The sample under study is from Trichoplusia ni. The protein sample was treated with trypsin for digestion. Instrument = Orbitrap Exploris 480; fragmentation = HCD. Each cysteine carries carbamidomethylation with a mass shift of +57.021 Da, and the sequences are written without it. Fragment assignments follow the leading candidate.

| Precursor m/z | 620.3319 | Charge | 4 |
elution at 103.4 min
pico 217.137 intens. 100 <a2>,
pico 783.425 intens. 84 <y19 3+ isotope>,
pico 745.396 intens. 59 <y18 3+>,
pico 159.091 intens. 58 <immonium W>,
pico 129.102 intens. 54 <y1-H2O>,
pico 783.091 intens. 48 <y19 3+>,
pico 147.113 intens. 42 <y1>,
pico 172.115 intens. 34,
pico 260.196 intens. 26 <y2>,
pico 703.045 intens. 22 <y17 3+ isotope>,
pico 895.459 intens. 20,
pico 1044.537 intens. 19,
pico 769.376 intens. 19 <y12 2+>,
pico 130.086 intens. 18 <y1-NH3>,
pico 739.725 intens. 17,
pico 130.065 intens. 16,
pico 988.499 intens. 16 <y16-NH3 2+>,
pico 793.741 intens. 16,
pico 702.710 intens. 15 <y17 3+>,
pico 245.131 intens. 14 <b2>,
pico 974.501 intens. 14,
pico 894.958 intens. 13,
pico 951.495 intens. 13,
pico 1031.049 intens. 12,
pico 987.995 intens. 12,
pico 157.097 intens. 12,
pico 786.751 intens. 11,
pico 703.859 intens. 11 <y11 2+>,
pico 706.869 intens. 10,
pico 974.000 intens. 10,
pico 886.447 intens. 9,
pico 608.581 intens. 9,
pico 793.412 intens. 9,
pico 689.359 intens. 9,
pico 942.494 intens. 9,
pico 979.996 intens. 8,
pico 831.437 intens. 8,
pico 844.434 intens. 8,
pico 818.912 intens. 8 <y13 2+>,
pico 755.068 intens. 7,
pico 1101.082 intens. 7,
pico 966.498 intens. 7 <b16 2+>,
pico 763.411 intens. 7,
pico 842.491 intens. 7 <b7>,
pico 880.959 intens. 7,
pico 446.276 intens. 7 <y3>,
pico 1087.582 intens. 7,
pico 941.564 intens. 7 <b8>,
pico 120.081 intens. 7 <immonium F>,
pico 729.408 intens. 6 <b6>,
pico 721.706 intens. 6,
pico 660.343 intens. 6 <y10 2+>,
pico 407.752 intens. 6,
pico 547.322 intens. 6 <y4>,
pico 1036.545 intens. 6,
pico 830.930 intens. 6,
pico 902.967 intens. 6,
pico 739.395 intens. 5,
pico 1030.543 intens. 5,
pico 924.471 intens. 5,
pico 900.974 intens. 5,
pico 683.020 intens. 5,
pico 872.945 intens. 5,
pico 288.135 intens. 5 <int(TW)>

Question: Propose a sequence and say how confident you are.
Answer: MLQIRSLVMSPREDFQTWLK
Confidence: near certain, 99%
Could also be: n/a

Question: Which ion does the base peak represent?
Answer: The ion a2 gives the peak at m/z 217.137; it corresponds to the first 2 residues (ML), charge 1+, minus CO.

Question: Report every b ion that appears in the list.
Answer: b2, b6, b7, b8 and b16.

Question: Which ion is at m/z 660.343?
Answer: At m/z 660.343 the ion is y10 2+, which denotes the last 10 residues (PREDFQTWLK), charge 2+.

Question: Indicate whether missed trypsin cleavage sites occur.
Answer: 2 skipped, after R5 and R12.